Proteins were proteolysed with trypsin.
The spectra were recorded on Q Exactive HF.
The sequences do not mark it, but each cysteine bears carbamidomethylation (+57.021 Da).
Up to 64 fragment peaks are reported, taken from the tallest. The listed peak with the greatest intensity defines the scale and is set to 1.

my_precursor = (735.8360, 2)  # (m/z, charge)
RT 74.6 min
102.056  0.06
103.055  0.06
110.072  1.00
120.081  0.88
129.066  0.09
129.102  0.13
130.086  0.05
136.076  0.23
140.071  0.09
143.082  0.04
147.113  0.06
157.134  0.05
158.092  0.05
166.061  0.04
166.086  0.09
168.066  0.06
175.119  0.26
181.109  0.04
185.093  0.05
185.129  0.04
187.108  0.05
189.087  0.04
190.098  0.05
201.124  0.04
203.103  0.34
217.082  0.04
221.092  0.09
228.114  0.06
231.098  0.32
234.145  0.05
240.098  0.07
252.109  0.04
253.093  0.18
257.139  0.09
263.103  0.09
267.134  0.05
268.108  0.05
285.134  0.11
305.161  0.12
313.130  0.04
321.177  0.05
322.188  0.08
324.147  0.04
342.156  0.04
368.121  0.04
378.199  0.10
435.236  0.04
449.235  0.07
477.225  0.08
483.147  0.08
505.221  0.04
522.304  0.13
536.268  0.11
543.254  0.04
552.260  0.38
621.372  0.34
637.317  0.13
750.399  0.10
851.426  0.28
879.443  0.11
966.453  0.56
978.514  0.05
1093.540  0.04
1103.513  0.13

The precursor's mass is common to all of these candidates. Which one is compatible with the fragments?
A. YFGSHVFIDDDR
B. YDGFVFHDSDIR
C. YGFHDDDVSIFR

YGFHDDDVSIFR, option C.

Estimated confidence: confident
Peak identities:
m/z 110.072: imm(H)
m/z 120.081: imm(F)
m/z 136.076: imm(Y)
m/z 158.092: y1-NH3
m/z 175.119: y1
m/z 187.108: internal-VS
m/z 201.124: internal-SI
m/z 221.092: b2
m/z 253.093: internal-HD
m/z 257.139: internal-FH-CO
m/z 285.134: internal-FH
m/z 305.161: y2-NH3
m/z 322.188: y2
m/z 342.156: internal-GFH
m/z 368.121: internal-HDD
m/z 477.225: a4
m/z 483.147: internal-HDDD
m/z 505.221: b4
m/z 522.304: y4
m/z 543.254: y9-H2O^2+
m/z 552.260: y9^2+
m/z 621.372: y5
m/z 851.426: y7
m/z 966.453: y8
m/z 1103.513: y9
Further peaks fit a co-eluting peptide: TEFDVELTSAGSSK, 2+, precursor 735.85. Ions: y1 147.113, b2 231.098, y2 234.145, y3 321.177, y4 378.199, y5 449.235, y6 536.268, y7 637.317, y8 750.399, y9 879.443, y10 978.514, y11 1093.540